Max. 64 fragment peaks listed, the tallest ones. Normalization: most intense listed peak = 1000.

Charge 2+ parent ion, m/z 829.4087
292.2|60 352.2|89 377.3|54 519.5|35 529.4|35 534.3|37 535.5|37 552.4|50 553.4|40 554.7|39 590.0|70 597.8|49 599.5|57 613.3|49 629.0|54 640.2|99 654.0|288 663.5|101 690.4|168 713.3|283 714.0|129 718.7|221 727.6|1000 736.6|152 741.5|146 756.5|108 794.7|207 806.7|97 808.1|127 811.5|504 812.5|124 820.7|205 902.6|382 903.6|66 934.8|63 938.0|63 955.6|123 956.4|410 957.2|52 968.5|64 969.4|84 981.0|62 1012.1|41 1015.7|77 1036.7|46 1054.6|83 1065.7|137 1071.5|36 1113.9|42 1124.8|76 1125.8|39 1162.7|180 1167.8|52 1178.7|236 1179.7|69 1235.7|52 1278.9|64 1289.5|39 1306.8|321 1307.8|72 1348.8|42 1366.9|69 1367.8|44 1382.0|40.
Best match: YQNKRPDYIGAFW (confidence 0.99)
PTMs: none
Elemental formula: C79H108N20O20
Monoisotopic mass: 1656.8049 Da
Precursor mass error: -1.2 ppm
Matched intensity: 44%
Backbone bonds with an ion: 8 of 12
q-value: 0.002
Neutral mass: 1656.803 Da
Residues whose order the peaks leave open: Y1-Q2, N3-K4, P6-D7, G10-A11
Fragment ions: 352.2 y2, 756.5 y6, 968.5 y8, 1366.9 y11, 292.2 b2, 534.3 b4, 690.4 b5, 902.6 b7, 1065.7 b8, 1178.7 b9, 1306.8 b11, 654.0 b11 2+, 727.6 b12 2+, 1348.8 y11-H2O, 820.7 p-H2O 2+, 903.6 b7 13C, 1179.7 b9 13C, 1307.8 b11 13C, 1367.8 y11 13C

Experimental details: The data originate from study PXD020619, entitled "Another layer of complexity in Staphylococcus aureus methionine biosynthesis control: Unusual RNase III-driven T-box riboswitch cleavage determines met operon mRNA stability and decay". Sample species: Staphylococcus aureus subsp. aureus str. Newman. The proteins underwent trypsin digestion. Fragment m/z values are accurate only to about 0.5.